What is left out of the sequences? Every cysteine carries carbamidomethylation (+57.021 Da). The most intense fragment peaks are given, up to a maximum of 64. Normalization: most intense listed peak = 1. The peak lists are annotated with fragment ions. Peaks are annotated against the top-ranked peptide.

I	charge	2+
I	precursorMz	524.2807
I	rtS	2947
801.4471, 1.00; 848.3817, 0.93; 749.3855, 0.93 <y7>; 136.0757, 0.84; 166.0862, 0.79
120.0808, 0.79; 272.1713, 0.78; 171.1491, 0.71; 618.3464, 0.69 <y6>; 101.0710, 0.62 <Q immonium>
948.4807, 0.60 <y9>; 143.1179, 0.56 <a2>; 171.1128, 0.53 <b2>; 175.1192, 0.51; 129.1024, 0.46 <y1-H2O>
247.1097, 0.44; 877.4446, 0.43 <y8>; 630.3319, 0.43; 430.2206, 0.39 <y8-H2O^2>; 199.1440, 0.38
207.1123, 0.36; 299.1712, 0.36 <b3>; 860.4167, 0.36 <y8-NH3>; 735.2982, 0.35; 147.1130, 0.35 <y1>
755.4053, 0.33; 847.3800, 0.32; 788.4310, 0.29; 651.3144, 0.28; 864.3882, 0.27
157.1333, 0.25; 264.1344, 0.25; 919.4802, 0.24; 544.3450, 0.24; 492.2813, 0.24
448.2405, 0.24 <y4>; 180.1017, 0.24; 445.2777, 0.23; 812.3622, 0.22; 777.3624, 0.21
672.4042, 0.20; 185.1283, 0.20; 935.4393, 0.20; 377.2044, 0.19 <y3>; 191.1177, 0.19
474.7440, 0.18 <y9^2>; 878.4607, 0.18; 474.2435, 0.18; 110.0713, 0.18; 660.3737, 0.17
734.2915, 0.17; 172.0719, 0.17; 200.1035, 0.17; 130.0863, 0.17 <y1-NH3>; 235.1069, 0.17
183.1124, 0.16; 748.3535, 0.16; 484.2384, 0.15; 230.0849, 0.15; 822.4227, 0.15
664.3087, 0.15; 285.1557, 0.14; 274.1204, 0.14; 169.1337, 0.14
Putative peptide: VAQMGLATEK, 0.99
PTMs: none | Calculated mass: 1046.5430 Da | Precursor mass error: +3.6 ppm | Cleavages seen: 7 of 9 | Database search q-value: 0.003 | Residues the ladder does not order: G5-L6, T8-E9

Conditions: Proteins were cut into peptides with trypsin. Instrument used: Orbitrap Exploris 480. Fragmentation used: HCD.